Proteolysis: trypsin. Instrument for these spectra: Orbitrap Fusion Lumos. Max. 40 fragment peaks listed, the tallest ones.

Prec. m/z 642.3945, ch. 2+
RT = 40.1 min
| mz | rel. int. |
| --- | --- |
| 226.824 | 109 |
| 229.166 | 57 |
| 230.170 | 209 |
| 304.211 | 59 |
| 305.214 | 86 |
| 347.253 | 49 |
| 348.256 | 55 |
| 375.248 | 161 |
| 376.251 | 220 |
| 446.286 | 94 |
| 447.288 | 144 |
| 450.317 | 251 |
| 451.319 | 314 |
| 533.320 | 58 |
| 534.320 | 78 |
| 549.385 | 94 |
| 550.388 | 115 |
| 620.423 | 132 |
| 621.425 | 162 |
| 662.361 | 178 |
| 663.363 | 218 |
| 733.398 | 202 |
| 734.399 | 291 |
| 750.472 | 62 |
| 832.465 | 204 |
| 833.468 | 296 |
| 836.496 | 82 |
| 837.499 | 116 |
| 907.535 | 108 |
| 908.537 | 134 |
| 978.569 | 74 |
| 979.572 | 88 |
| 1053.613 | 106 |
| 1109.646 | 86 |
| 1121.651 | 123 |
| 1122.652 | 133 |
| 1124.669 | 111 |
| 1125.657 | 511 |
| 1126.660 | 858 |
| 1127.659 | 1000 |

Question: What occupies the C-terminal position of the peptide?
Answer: That is lysine (K).

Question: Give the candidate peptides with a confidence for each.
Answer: (+304.21)-AASEAVK(+304.21)
Certainty: 0.99

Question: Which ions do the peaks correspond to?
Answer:
* 451.319 = y1
* 550.388 = y2
* 621.425 = y3
* 750.472 = y4
* 837.499 = y5
* 908.537 = y6
* 376.251 = b1
* 447.288 = b2
* 534.320 = b3
* 663.363 = b4
* 734.399 = b5
* 833.468 = b6
* 348.256 = a1
* 305.214 = tag ion

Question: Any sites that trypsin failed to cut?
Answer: None present.

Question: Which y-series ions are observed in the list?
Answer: y1, y2, y3, y4, y5 and y6.

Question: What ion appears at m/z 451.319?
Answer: m/z 451.319, ion y1, the last residue (K), charge 1+.

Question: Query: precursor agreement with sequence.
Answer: Theoretical m/z 642.3944; mass error +0.2 ppm.